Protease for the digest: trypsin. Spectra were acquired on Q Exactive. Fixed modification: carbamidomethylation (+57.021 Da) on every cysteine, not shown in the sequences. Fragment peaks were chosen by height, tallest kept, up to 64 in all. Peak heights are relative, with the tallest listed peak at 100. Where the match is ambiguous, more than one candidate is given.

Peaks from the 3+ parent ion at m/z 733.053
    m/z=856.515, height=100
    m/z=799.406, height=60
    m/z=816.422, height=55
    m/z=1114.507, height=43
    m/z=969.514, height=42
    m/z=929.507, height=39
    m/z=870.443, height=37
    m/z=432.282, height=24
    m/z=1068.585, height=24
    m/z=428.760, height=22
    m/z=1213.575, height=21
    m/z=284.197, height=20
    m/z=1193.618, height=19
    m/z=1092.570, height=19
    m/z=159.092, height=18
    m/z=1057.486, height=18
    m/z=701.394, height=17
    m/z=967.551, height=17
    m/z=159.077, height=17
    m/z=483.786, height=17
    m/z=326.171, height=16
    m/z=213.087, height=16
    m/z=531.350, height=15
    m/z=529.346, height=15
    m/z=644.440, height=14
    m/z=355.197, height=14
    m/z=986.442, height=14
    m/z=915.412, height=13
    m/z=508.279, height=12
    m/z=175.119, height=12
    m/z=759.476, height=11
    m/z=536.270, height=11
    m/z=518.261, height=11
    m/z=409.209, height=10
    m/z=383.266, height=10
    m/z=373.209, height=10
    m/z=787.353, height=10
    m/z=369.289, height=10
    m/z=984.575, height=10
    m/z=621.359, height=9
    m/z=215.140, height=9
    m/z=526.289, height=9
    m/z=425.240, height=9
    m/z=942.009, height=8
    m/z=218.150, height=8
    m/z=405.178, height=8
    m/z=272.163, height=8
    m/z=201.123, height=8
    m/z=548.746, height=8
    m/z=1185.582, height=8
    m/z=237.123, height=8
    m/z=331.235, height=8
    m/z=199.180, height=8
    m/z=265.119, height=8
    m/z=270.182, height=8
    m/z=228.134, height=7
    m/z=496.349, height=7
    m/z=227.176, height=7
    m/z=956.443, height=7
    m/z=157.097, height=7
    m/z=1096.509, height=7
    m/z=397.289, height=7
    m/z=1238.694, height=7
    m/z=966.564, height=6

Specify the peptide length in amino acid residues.
21 amino acid residues.

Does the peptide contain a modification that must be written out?
None to report.

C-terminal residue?
Lysine (K).

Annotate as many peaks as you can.
internal GV at 157.097, b2 at 159.077, immonium W at 159.092, y2-NH3 at 201.123, internal PD at 213.087, internal TL at 215.140, y2 at 218.150, internal VQ at 228.134, internal PDI at 326.171, y3 at 331.235, internal PDIV at 425.240, y8²⁺ at 428.760, y4 at 432.282, y9-H2O²⁺ at 483.786, internal PDIVT at 526.289, y5 at 531.350, y6 at 644.440, b7 at 787.353, y8 at 856.515, b8 at 915.412, y9-H2O at 966.564, y9-NH3 at 967.551, y9 at 984.575, b9 at 986.442, b10 at 1057.486, b11 at 1114.507, a12 at 1185.582, b12 at 1213.575

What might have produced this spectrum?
{"TGSWFAHQAAGVQPDIVTLAK": 0.99}

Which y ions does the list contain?
y2, y3, y4, y5, y6, y8 and y9.